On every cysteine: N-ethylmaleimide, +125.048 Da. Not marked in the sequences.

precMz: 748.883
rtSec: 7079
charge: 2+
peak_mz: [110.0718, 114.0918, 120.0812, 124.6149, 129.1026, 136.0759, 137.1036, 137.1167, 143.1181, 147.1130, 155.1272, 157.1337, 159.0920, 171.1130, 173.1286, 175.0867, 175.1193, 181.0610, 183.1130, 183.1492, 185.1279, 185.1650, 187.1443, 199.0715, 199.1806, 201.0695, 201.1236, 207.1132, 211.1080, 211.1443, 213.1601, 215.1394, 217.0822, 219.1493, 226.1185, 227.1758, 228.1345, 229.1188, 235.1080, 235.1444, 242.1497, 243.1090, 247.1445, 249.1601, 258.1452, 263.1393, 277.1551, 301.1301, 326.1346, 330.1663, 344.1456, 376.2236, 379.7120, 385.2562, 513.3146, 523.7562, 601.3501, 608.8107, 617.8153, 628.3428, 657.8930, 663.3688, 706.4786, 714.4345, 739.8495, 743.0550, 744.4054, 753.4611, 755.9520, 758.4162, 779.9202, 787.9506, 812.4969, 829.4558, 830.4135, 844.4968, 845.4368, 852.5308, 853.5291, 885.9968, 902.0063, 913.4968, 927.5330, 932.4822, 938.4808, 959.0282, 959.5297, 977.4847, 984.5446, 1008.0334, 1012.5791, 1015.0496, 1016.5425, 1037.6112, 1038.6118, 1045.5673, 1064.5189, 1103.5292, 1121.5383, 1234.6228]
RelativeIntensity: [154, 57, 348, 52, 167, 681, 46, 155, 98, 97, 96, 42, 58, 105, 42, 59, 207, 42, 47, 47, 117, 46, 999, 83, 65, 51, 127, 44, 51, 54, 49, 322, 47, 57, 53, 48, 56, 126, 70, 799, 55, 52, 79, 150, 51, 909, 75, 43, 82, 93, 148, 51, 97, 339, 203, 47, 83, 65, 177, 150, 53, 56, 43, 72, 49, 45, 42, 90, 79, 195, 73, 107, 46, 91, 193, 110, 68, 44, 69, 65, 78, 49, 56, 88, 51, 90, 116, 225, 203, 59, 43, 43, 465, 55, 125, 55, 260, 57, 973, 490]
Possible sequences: {"VYIGSFW(+15.99)DQPLR": "highly likely, 90%"}
Formula: C71H101N17O19 | Matched intensity: 50% | Bonds covered: 9 of 11 | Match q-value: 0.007
Fragment assignments: 120.0812 -> Imm-F, 136.0759 -> Imm-Y, 143.1181 -> int(IG-28), 159.0920 -> Imm-W, 171.1130 -> int(IG), 175.1193 -> y_1, 183.1492 -> int(PL-28), 207.1132 -> int(SF-28), 211.1443 -> int(PL), 226.1185 -> int(QP), 235.1080 -> int(SF), 235.1444 -> a_2, 249.1601 -> int(YI-28), 258.1452 -> int(IGS), 263.1393 -> b_2, 277.1551 -> int(YI), 376.2236 -> b_3, 385.2562 -> y_3, 513.3146 -> y_4, 523.7562 -> y_8-18^2, 608.8107 -> y_10-18^2, 617.8153 -> y_10^2, 628.3428 -> y_5, 830.4135 -> y_6, 977.4847 -> y_7, 1064.5189 -> y_8, 1103.5292 -> y_9-18, 1121.5383 -> y_9, 1234.6228 -> y_10

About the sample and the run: Species of origin: Drosophila melanogaster. Conditions of this sample: strain: S2R+; material: cells; silac mix: Hakai knockdown (heavy) vs lacZ control knockdown (light), forward. Digestion of the proteins employed trypsin. The fragmentation method was HCD, and the measurements were made on Q Exactive Plus.